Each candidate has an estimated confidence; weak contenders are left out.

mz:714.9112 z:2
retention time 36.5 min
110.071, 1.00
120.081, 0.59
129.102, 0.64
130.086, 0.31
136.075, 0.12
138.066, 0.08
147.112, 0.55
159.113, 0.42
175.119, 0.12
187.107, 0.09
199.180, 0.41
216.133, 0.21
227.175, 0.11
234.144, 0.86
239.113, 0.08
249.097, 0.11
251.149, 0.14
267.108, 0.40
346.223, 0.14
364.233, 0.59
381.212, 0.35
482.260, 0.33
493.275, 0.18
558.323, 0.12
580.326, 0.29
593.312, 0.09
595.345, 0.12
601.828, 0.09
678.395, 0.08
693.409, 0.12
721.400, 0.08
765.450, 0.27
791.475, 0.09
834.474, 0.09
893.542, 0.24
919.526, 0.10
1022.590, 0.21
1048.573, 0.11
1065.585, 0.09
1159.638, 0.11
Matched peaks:
y1 +K	147.112
y2 +S	234.144
y3 +F	381.212
y4 +T	482.260
y5 +L	595.345
y7 +GL	765.450
y9 +EK(+43.01)	1065.585
y10^2 +H	601.828
b2 +LL	227.175
b3 +H	364.233
b4 +E	493.275
b6 +K(+43.01)G	721.400
b7 +L	834.474
y1-18	129.102
y1-17	130.086
y2-18	216.133
y8-17	919.526
y9-17	1048.573
y10-17^2	593.312
b3-18	346.223
a2	199.180
int HE-28	239.113
int HE-18	249.097
int LH	251.149
int HE	267.108
Imm-H	110.071
Imm-F	120.081
Best candidate: LLHEK(+43.01)GLLTFSK
Assignment confidence: 85%
Precursor error: -4.1 ppm
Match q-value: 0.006
Neutral mass: 1427.808 Da
Residues whose order the peaks leave open: none

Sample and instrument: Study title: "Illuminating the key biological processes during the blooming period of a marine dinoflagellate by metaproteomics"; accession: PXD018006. The sample was taken from Prorocentrum donghaiense. The sample: material: cells (field phytoplankton); setting: coastal sea, dinoflagellate bloom area; extract: tryptic peptides, high-pH reversed-phase fraction. Protease for the digest: trypsin. Instrument used: Q Exactive HF. Fragmentation used: HCD.